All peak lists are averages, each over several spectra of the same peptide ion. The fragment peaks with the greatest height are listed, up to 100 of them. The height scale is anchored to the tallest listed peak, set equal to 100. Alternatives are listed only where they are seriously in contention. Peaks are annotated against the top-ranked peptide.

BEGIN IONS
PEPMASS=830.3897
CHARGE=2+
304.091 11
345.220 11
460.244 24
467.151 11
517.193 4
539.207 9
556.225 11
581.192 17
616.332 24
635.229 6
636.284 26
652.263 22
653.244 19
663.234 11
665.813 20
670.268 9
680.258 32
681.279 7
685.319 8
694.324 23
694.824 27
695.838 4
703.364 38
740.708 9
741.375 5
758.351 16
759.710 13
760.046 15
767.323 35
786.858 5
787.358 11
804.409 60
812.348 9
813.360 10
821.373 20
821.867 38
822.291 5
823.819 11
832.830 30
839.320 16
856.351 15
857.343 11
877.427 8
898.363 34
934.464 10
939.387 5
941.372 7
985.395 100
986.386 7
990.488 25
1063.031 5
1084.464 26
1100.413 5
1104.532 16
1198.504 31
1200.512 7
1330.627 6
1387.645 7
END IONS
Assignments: 345.220 is y3 +LGR | 460.244 is y4 +D | 616.332 is y6 +GV | 703.364 is y7 +S | 804.409 is y8 +T | 990.488 is y9 +W | 1104.532 is y10 +N | 1330.627 is y12 +PE | 665.813 is y12 2+ | 1387.645 is y13 +G | 694.324 is y13 2+ | 758.351 is y14 2+ +Q | 786.858 is y15 2+ +G | 556.225 is b6 | 670.268 is b7 +N | 856.351 is b8 +W | 1200.512 is b12 | 685.319 is y13-H2O 2+ | 539.207 is b6-NH3 | 652.263 is b7-H2O | 653.244 is b7-NH3 | 839.320 is b8-NH3 | 939.387 is b9-H2O | 821.373 is prec-H2O 2+ | 821.867 is prec-NH3 2+ | 694.824 is y13 2+ iso1 | 857.343 is b8 iso1
Peptide: SGQGPENWTSGVDLGR
Estimated confidence: confident
Monoisotopic mass: 1658.7649 Da
Explained intensity: 49%
Bond coverage: 11 of 15

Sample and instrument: Organism(s): Zea mays. Which fragmentation method? CID.